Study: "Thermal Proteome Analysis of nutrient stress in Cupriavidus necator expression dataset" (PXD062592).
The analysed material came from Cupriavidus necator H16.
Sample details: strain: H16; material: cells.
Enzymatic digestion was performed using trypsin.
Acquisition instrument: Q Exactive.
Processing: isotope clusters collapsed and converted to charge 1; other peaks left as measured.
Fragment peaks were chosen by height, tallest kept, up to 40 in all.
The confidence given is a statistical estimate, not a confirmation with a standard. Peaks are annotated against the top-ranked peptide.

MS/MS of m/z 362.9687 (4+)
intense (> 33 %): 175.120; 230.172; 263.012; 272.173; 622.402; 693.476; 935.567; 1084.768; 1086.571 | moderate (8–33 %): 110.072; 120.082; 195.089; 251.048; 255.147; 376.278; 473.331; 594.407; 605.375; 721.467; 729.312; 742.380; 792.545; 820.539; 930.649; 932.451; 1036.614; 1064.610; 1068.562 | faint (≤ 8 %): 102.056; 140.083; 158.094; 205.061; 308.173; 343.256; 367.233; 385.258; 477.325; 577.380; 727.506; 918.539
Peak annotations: Imm-E 102.056 | Imm-H 110.072 | y1-NH3 158.094 | y1 175.120 | tag ion 230.172 | y2-NH3 255.147 | y2 272.173 | y3 385.258 | a3 594.407 | b3-NH3 605.375 | b3 622.402 | a4 693.476 | b4 721.467 | a5 792.545 | b5 820.539 | b6-NH3 918.539 | b6 935.567 | a7 1036.614 | b7 1064.610
Possible identities:
1) [+229.1629]-RVHVVDELPR (confident)
Modifications: a TMT 6/10/11-plex tag on the N-terminus
Formula: C61[13C]4H110N19[15N]O17
Monoisotopic mass: 1447.8462 Da
Cleavages seen: 7 of 9
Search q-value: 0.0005
Observed mass: 1447.846 Da
Residues the ladder does not order: R1-H3